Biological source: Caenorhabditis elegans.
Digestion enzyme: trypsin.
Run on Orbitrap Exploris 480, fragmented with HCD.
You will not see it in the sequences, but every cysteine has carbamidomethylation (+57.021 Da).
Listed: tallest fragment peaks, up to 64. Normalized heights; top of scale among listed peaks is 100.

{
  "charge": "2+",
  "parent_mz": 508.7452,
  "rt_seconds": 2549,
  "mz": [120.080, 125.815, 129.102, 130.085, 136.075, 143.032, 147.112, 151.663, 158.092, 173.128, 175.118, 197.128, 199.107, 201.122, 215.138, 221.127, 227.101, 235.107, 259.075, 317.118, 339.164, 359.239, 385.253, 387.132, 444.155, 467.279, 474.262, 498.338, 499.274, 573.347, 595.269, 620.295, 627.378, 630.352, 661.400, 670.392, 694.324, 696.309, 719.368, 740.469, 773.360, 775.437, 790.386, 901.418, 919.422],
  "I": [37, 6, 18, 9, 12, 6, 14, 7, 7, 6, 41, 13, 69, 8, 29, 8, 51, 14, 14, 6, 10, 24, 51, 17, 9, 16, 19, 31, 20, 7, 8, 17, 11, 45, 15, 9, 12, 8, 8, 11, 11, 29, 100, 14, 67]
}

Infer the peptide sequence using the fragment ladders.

Converting the precursor at m/z 508.7452 (2+) to neutral mass gives 1015.476 Da.

y-ion series, C-terminus onward, starting at 19.018 (water plus a proton):
y1 175.118: +156.100 = R
y3 359.239: +184.121 = a gap consistent with A + L/I
y4 474.262: +115.023 = D
y 630.352: +156.090 = a gap consistent with R, or G + V
y 790.386: +160.034 = C(+57.02)
y 919.422: +129.036 = E
MH+ - last y ion: 97.06 = P

With a proton (1.007) as the starting point, the b ladder from the N-terminus reads:
b2 227.101: +226.094 = a gap consistent with E + P
b3 387.132: +160.031 = C(+57.02)
b4 444.155: +57.023 = G

The complement of y 474.262 lies 99.07 from b 444.155: V

Putting the steps together: PECGVD<184.121>R. This is not a full sequence.

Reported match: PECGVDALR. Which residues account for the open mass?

184.121 = AL (calculated 184.121)
The peptide's calculated mass is 1015.476 Da.

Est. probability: 0.99
Peak annotations: {"y1": 175.118, "y3": 359.239, "y4": 474.262, "y6": 630.352, "y7": 790.386, "y8": 919.422, "b2": 227.101, "b3": 387.132, "b4": 444.155, "y1-NH3": 158.092, "y7-NH3": 773.360, "y8-H2O": 901.418, "a2": 199.107}